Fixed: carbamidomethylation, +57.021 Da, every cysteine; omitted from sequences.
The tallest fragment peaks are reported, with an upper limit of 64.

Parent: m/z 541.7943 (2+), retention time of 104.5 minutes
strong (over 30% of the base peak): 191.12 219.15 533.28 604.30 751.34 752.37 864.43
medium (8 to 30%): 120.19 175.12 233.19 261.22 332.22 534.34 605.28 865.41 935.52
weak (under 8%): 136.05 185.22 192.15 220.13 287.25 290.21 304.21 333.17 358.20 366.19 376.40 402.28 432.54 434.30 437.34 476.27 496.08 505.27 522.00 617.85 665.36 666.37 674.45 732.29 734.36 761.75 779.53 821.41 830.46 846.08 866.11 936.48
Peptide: FALFAGGMLR
P(correct): 0.99
Modified residues: none | Elemental formula: C51H79N13O11S | Calculated monoisotopic mass: 1081.5743 Da | Precursor mass error: -0.2 ppm | Backbone bonds with an ion: 7 of 9 | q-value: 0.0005 | Taxon: Danio rerio | Observed mass: 1081.574 Da | Order not shown by the fragments: G7-L9
Assignments: 175.12 y1, 476.27 y4, 533.28 y5, 604.30 y6, 751.34 y7, 376.40 y7++, 864.43 y8, 935.52 y9, 219.15 b2, 332.22 b3, 402.28 y3-NH3, 734.36 y7-NH3, 191.12 a2, 304.21 a3, 534.34 y5 13C, 605.28 y6 13C, 752.37 y7 13C, 865.41 y8 13C, 936.48 y9 13C

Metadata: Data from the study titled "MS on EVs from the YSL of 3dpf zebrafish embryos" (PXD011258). The biological source of the sample is Danio rerio. The study characterises extracellular vesicles (exosomes) in zebrafish using CD63-pHluorin as a marker. EVs from cultured zebrafish fibroblasts were profiled first. Then EVs from dissociated 3 dpf embryos expressing CD63-pHluorin in the yolk syncytial layer were enriched by GFP-trap and compared with a background pull-down from non-expressing control embryos. Experimental condition: material: extracellular vesicles. Enzyme used for proteolysis: trypsin. Data were collected with HCD fragmentation on LTQ Orbitrap. Low-resolution MS/MS; allow 0.5 m/z on fragment masses.